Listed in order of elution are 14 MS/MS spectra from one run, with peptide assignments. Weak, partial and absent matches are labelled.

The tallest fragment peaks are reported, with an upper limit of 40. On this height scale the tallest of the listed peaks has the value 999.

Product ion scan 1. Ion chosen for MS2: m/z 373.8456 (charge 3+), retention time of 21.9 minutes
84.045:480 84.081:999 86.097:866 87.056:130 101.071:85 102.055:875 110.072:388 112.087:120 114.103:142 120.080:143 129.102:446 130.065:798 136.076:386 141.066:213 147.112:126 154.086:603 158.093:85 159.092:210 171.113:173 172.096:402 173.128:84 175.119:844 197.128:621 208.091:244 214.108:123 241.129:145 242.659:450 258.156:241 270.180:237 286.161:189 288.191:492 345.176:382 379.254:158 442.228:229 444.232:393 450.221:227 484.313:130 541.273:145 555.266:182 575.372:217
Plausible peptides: unknown

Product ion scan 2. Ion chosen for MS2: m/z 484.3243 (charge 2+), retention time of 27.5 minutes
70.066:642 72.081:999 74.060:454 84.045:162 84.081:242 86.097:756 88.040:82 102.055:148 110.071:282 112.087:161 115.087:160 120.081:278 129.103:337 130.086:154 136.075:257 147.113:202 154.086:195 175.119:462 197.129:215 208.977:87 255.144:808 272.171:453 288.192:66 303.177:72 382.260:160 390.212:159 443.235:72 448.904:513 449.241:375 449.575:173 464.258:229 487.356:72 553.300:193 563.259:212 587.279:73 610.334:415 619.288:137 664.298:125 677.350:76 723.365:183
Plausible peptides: not identified

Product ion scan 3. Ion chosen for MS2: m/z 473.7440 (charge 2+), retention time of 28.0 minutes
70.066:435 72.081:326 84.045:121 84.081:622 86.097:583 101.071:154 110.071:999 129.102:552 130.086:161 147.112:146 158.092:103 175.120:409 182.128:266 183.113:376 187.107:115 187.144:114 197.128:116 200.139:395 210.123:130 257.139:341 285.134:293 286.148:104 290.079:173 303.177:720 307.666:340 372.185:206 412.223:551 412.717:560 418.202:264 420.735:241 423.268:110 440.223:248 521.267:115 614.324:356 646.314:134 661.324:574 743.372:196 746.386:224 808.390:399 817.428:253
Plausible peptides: none found

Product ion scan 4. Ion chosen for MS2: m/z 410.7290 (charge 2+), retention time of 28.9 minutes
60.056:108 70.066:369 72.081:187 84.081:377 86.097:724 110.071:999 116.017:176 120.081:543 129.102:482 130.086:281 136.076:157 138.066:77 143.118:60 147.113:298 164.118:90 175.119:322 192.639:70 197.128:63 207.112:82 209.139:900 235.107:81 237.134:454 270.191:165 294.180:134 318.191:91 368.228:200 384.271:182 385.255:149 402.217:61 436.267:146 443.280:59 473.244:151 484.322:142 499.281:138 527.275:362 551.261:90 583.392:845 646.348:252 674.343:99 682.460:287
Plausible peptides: unassigned

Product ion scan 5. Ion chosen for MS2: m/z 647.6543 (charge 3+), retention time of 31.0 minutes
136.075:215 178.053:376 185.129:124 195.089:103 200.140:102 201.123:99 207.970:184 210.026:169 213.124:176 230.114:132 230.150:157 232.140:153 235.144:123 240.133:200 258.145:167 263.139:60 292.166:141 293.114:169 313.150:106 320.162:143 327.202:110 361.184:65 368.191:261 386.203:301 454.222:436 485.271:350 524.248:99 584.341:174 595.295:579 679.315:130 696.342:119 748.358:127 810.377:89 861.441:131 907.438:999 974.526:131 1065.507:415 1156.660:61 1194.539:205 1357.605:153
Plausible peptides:
1. NLRQWMM[Oxidation]RITAYADR - very low
2. NLRQWM[Oxidation]MRITAYADR - very low
What each peak is (best match): y3 = 361.18; y4 = 524.25; y5 = 595.30; y6 = 696.34; y6-NH3 = 679.32; a2 = 200.14; Imm-Y = 136.08

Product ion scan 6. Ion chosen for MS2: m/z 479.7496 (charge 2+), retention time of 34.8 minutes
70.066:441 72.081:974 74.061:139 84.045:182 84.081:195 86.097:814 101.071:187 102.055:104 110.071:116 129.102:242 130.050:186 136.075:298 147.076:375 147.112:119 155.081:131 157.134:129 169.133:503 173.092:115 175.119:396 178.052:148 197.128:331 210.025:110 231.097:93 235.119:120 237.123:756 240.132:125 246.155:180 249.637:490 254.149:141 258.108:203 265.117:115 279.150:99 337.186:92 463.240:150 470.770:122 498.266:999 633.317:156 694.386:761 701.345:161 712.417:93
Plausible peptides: no confident match

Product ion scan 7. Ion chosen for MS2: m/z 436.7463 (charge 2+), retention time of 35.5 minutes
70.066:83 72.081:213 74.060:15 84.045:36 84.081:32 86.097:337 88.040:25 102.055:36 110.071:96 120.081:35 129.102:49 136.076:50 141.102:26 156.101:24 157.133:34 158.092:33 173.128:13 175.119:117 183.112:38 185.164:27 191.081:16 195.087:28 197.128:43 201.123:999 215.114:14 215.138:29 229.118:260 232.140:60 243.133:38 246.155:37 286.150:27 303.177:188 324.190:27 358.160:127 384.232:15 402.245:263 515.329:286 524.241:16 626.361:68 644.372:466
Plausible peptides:
1. DIELVAGR - high
2. IDEIVAGR - very low
Modifications: none
Formula: C37H65N11O13
Explained intensity: 84%
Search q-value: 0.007
Protein's organism: Amycolatopsis mediterranei
What each peak is (best match): y1 = 175.12; y2 = 232.14; y3 = 303.18; y4 = 402.25; y5 = 515.33; y6 = 644.37; b2 = 229.12; b3 = 358.16; y1-NH3 = 158.09; y2-NH3 = 215.11; y3-NH3 = 286.15; y4-H2O = 384.23; y6-H2O = 626.36; a1 = 88.04; a2 = 201.12; int. IE-CO = 215.14; int. IE = 243.13; Imm-V = 72.08; Imm-E-H2O = 84.05; Imm-L/I = 86.10; Imm-E = 102.06

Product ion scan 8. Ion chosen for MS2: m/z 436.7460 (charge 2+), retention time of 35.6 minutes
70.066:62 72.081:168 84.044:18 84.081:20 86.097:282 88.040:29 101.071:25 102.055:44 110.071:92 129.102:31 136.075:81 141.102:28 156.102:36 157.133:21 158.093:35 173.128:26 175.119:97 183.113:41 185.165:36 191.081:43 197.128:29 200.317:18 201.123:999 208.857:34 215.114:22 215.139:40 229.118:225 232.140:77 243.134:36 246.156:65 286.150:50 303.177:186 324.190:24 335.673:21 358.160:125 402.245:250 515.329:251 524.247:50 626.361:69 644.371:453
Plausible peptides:
1. DIELVAGR - high
2. IDEIVAGR - very low
Modifications: none
Formula: C37H65N11O13
Explained intensity: 82%
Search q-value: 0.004
Protein's organism: Amycolatopsis mediterranei
What each peak is (best match): y1 = 175.12; y2 = 232.14; y3 = 303.18; y4 = 402.25; y5 = 515.33; y6 = 644.37; b2 = 229.12; b3 = 358.16; y1-NH3 = 158.09; y2-NH3 = 215.11; y3-NH3 = 286.15; y6-H2O = 626.36; a1 = 88.04; a2 = 201.12; int. IE-CO = 215.14; int. IE = 243.13; Imm-V = 72.08; Imm-E-H2O = 84.04; Imm-L/I = 86.10; Imm-E = 102.06

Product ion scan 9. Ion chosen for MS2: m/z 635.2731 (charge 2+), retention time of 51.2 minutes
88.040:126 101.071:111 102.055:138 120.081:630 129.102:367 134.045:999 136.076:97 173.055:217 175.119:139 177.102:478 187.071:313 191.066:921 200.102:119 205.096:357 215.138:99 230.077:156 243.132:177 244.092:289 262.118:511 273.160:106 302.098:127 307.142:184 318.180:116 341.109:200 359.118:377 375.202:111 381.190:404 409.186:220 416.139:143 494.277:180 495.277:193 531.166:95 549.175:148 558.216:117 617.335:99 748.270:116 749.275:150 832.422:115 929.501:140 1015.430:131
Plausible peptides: unknown

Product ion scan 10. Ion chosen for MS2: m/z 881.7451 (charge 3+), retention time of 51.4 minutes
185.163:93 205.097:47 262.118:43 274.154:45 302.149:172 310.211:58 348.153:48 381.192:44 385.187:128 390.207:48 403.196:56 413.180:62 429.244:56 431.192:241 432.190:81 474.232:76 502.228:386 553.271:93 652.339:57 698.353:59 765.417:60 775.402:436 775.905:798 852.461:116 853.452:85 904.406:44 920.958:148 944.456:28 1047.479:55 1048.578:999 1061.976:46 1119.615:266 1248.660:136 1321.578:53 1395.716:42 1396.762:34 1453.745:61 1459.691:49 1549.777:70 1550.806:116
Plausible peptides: no confident match
Seems to contain ions of: LVPGFEAPVSLVYSQR/2 at m/z 881.48, with b3 = 310.21; y3 = 390.21; y4 = 553.27; y5 = 652.34; y7 = 852.46; y9 = 1048.58; y10 = 1119.62; y11 = 1248.66

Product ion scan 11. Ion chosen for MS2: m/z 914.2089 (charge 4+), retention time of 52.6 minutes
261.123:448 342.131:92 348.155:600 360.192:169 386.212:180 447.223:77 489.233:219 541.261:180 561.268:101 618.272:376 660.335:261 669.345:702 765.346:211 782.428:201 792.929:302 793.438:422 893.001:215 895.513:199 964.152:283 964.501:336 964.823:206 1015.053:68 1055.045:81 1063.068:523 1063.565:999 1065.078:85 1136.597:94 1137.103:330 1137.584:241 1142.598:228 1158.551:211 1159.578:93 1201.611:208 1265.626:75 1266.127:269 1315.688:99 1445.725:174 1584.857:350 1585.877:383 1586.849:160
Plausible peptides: no confident match

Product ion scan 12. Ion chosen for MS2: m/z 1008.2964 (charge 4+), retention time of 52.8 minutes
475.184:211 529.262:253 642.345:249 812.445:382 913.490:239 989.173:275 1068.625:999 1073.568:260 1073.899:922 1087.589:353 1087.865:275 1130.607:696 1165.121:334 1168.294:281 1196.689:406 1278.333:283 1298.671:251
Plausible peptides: unknown

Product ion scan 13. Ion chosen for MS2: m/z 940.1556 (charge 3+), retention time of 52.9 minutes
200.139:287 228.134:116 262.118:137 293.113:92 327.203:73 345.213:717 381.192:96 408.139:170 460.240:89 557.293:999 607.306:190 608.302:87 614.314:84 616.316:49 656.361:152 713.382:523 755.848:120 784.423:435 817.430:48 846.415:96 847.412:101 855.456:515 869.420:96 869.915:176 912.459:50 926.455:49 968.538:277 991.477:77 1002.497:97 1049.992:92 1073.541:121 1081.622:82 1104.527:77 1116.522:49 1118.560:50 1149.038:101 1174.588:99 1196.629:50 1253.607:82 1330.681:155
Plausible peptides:
1. RIKFPHSLGAM[Oxidation]YAGVTGYLGFYPTR - low
What each peak is: y9 = 1073.54; y10 = 1174.59; y12 = 1330.68; y15-H2O^2+ = 847.41

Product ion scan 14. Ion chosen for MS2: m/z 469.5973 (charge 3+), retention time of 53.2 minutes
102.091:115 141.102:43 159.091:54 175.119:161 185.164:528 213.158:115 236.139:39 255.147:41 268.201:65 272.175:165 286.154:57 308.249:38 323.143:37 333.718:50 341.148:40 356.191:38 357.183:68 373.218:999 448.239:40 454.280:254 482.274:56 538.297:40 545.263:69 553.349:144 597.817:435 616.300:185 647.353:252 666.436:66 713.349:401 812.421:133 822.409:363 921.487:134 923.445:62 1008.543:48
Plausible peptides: no reliable match

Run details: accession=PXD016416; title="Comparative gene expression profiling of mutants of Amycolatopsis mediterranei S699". The sample was taken from Amycolatopsis mediterranei S699. Proteome profiling compares wild type Amycolatopsis mediterranei S699 with the mutant DCO#34, which produces 24-desmethylrifamycin B, at 42 h and 96 h of growth to study how rifamycin and its analog are made. A strain that does not produce the analog serves as negative control. Conditions of this sample: material: cells. Digested with trypsin. Run on Q Exactive.